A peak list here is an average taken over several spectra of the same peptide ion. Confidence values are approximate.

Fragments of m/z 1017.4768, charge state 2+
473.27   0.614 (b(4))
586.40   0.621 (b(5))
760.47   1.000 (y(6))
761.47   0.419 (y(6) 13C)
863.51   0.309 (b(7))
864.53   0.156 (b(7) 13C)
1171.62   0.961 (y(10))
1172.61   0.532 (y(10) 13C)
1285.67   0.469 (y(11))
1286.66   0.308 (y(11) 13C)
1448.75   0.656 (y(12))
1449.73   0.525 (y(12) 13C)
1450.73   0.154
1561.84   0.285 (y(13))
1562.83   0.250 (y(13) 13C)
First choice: ATYHLYNPAQN(+0.98)GWDLNR (prob. 85%)
Explained intensity: 98%
Order not shown by the fragments: A1-H4, P8-N11, G12-R17

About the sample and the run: Organism: Zea mays. The method of fragmentation was HCD. Low-resolution MS/MS; allow 0.5 m/z on fragment masses.